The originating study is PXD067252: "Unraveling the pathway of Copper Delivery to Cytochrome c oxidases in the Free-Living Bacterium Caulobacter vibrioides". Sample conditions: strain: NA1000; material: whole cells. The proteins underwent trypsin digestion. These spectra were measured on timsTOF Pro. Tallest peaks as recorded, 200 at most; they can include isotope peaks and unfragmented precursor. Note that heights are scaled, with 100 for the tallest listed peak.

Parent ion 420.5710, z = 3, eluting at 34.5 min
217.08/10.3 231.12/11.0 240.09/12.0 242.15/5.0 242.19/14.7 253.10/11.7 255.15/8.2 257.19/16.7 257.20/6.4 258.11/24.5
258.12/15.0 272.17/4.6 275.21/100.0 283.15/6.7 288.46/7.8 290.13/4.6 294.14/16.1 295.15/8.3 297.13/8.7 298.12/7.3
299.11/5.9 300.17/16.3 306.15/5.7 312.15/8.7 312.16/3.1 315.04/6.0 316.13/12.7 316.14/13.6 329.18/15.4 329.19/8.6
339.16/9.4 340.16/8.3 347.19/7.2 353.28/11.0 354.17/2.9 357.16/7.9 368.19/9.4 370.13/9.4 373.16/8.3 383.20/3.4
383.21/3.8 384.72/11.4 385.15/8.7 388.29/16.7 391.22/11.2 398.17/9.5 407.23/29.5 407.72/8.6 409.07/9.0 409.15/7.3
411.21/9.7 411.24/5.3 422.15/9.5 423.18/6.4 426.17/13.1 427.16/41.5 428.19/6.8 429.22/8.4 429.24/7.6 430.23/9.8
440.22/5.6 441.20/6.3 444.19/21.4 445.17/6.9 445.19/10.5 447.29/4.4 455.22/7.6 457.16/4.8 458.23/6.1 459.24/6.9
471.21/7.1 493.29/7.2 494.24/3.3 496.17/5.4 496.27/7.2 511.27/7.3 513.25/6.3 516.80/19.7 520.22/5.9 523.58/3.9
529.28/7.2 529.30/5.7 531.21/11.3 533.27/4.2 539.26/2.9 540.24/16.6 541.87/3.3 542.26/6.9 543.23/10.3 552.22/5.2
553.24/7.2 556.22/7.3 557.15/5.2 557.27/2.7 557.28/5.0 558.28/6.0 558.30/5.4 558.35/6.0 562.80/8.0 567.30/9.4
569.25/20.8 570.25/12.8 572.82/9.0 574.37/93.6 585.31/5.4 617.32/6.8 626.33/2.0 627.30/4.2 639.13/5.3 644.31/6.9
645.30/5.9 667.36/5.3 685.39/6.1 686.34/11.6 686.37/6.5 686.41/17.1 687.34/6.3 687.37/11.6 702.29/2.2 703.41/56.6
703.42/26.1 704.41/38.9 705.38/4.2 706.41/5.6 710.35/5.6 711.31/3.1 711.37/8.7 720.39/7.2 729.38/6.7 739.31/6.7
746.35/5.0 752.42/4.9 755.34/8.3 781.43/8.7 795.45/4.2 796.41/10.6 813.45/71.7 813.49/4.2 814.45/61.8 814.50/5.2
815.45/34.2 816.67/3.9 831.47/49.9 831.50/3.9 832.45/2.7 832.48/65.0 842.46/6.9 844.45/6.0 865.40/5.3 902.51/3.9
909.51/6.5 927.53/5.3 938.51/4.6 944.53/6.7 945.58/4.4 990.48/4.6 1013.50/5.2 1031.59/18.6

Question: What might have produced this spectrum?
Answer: VESIQEWLKK
Estimated probability: 99%
Other candidates: none found

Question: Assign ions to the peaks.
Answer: y2 275.21; internal-SIQ 329.18; y3 388.29; y6-H2O++ 407.23; y6-NH3++ 407.72; internal-EWL 429.22; b4 429.24; internal-QEW 444.19; internal-QEW iso1 445.19; y4 574.37; y5-H2O 685.39; b6 686.34; b6 iso1 687.34; y5 703.41; y5 iso1 704.41; y6 831.47; y7-NH3 927.53; y8 1031.59

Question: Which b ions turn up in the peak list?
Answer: b4 and b6.

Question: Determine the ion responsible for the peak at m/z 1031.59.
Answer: m/z 1031.59 is labelled y8, which refers to the last 8 residues (SIQEWLKK), charge 1+.

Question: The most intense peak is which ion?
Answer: You are looking at y2 at m/z 275.21, which corresponds to the last 2 residues (KK), charge 1+.